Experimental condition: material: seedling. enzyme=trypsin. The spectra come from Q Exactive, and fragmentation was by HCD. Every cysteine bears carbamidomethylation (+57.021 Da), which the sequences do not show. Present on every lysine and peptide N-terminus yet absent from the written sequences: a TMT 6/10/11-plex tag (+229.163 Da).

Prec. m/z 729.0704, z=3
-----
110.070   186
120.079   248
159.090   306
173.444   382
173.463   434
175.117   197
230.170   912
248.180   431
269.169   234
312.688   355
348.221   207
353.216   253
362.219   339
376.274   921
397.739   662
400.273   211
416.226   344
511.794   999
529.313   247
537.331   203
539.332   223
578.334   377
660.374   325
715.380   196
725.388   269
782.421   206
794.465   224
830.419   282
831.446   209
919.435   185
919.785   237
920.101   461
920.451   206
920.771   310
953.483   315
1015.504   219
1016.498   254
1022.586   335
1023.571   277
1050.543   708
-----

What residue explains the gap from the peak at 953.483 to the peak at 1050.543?
Observed 97.060, residue mass 97.053, matched to proline (P).

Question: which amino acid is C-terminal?
K, lysine.

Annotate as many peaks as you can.
b8^2 at 511.794, y1 at 376.274, whole tag at 230.170, y8 at 1050.543, b6^2 at 397.739, y3 at 578.334, b4^2 at 312.688, b5^2 at 362.219, b8 at 1022.586, y7 at 953.483, b5-H2O^2 at 353.216, immonium F at 120.079, b3^2 at 269.169, b6 at 794.465, b2 at 400.273, y5 at 782.421, b3 at 537.331, immonium H at 110.070

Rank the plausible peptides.
GIHSVAIDLPGNGFSDK
Reliability: high, 99%

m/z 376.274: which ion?
The peak at m/z 376.274 is the ion y1, which here means the last residue (K), charge 1+.

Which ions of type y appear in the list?
y1, y3, y5, y7 and y8.

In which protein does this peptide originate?
Protein AUXIN RESPONSE 4 (AXR4, Q9FZ33), residues 144 to 160 (not unique: other genes encoding it, 2).

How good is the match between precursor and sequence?
Against the calculated m/z of 729.0721, the error is -2.3 ppm.